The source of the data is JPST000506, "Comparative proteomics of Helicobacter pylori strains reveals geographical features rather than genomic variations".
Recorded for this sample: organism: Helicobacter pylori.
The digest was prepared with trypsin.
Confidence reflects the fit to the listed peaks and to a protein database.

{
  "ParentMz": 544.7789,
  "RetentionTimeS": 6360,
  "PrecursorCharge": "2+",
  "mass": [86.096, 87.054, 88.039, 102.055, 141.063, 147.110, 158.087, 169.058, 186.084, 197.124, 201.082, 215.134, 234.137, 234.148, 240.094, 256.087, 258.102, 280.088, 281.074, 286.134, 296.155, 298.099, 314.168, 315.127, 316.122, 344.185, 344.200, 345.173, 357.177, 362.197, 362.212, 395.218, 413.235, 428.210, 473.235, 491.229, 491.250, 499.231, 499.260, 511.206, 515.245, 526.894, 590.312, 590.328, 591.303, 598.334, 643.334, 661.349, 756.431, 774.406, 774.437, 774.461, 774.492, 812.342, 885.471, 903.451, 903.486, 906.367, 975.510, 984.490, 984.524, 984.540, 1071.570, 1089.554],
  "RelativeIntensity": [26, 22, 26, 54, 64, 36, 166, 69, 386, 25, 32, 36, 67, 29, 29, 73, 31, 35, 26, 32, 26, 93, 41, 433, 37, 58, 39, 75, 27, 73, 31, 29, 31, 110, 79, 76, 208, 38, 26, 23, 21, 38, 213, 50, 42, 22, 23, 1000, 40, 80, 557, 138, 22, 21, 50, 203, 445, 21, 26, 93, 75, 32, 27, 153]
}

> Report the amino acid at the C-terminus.
K = lysine.

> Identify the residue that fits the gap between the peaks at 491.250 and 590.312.
The distance between the peaks is 99.062, which fits the residue mass of valine (V), 99.068.

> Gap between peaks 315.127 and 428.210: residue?
The gap amounts to 113.083; the matching residue is leucine or isoleucine (L/I) at residue mass 113.084.

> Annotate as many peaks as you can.
y2+ +SK (234.148) | y3+ +Q (362.197) | y4+ +E (491.250) | y5+ +V (590.312) | y6+ +A (661.349) | y7+ +I (774.437) | y8+ +E (903.486) | b2+ +NA (186.084) | b3+ +E (315.127) | b4+ +I (428.210) | b5+ +A (499.260) | y3-NH3+ (345.173) | y4-H2O+ (473.235) | y6-H2O+ (643.334) | y7-H2O+ (756.431) | y8-H2O+ (885.471) | b2-NH3+ (169.058) | b3-NH3+ (298.099) | a1+ (87.054) | internal AEI (314.168) | internal VEQ (357.177) | internal EIAV (413.235) | Imm-L/I (86.096) | Imm-E (102.055)

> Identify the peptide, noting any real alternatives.
  NAEIAVEQSK	99%

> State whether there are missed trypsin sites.
Missed sites: 0.

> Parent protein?
Outer membrane protein (C2842_00145, A0AAC8MZ80, Helicobacter pylori), residues 315 to 324 (shared; other genes: 12).

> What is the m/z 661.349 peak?
The identity of the m/z 661.349 peak is y6+: the last 6 residues (AVEQSK), charge 1+.